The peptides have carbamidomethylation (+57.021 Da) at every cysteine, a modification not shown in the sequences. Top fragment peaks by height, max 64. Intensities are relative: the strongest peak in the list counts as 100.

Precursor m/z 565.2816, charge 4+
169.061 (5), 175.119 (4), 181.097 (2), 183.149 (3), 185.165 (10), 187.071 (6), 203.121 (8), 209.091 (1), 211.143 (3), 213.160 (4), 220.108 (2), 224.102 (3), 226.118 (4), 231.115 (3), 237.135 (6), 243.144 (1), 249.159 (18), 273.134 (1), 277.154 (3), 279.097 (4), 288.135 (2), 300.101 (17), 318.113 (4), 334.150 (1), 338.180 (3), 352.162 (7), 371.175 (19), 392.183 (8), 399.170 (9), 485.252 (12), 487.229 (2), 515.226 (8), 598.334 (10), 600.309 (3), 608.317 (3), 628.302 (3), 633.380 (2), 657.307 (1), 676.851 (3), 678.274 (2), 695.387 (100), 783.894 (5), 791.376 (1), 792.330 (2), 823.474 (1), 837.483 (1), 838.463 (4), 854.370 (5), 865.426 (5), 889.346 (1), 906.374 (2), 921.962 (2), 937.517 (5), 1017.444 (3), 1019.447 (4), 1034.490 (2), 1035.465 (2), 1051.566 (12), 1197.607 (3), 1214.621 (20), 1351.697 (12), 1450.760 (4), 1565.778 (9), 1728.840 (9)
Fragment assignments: 169.061 (b2-H2O); 175.119 (y1); 183.149 (PL-CO internal); 185.165 (VL-CO internal); 187.071 (b2); 203.121 (MV-CO internal); 211.143 (PL internal); 213.160 (VL internal); 231.115 (MV internal); 237.135 (VH internal); 243.144 (NK internal); 249.159 (LY-CO internal); 277.154 (LY internal); 279.097 (YD internal); 288.135 (GMV internal); 300.101 (b3-H2O); 318.113 (b3); 338.180 (y2); 352.162 (DVH internal); 392.183 (LYD internal); 399.170 (b4-H2O); 485.252 (y3); 515.226 (YDVH internal); 598.334 (y4); 695.387 (y5); 823.474 (y6); 937.517 (y7); 1051.566 (y8); 1197.607 (y9-NH3); 1214.621 (y9); 1351.697 (y10); 1450.760 (y11); 1565.778 (y12); 1728.840 (y13)
Top candidate: EGMVLYDVHYNNKPLFYR (firm)
Modifications: none; Calculated mass: 2257.0990 Da; Precursor mass error: -0.8 ppm; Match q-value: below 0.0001; Protein match: Amine oxidase (SMACR_08598, A0A8S8ZVK4); Protein positions: 316-333; Taxon: Sordaria macrospora; Residues the ladder does not order: E1-G2, V4-L5

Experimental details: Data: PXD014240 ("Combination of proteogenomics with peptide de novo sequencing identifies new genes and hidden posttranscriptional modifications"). Sample source (organism): Sordaria macrospora. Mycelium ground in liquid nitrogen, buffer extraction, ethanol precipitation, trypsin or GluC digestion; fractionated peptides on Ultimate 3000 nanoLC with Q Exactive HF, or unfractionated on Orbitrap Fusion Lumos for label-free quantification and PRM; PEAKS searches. Recorded for this sample: strain: R19027 (wild type); genotype: wild type; genome: PRJNA391581; material: mycelium; time: 7 days; medium: BMM liquid medium; method: trypsin digestion, pH 8. The sample was digested using trypsin.